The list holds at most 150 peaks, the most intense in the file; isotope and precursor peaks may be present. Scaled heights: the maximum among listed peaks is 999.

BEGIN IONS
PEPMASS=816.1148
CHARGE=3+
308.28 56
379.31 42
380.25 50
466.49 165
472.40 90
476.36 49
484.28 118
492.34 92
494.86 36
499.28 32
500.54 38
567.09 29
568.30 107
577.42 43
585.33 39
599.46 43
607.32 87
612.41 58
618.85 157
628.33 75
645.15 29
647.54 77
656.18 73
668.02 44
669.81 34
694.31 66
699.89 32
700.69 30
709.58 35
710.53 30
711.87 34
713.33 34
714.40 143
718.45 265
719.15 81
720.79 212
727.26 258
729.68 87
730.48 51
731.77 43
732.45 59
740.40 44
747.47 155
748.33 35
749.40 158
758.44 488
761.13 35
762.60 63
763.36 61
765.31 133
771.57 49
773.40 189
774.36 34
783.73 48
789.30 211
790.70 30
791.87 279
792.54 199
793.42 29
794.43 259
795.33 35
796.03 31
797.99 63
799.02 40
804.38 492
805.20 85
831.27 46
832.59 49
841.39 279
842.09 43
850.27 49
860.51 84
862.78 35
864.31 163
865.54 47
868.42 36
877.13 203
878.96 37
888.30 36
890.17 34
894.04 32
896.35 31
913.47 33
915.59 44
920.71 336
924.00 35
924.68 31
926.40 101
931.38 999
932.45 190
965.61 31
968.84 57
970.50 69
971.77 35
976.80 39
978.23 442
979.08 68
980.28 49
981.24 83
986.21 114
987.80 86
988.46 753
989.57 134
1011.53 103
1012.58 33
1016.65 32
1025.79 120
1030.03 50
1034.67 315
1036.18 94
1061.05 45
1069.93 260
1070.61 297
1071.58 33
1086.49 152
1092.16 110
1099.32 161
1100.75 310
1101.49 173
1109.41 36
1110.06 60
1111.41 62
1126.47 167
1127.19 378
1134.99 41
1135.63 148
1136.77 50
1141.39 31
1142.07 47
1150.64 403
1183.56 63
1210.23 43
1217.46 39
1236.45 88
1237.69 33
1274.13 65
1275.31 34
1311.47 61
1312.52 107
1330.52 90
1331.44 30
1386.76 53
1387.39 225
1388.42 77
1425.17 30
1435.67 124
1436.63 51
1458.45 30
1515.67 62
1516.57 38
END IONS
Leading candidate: VETGVLKPGMVVTFGPSGLTTEVK (99%)
Mods: none
Mass error: +1.5 ppm
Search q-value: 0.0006
Peaks accounted for: 568.30 y11++, 618.85 y12++, 720.79 b14-H2O++, 727.26 b7, 729.68 b14++, 747.47 y7, 748.33 y7 iso1, 749.40 b15-H2O++, 758.44 b15++, 841.39 b17-H2O++, 860.51 y17++, 864.31 b9-NH3, 926.40 b19-H2O++, 931.38 y9, 932.45 y9 iso1, 981.24 y19++, 986.21 b20++, 988.46 y10, 989.57 y10 iso1, 1092.16 b22-H2O++, 1100.75 b22++ or y22-H2O++, 1111.41 b11, 1135.63 y11, 1136.77 y11 iso1, 1150.64 b23++, 1236.45 y12, 1515.67 b15, 1516.57 b15 iso1

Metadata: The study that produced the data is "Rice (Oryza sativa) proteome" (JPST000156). The sample analysed here came from Oryza sativa. Tryptic digests of cultured rice cell proteins, optionally fractionated by SCX or IEF; nanoLC-MS/MS on an LTQ Orbitrap hybrid ion trap-orbitrap. Recorded for this sample: material: undifferentiated cultured cells; extract: tryptic digest; fraction: IEF fraction 4. The proteins were cleaved with trypsin. Spectrometer: LTQ Orbitrap. The fragment scans are low resolution (about ±0.5 m/z).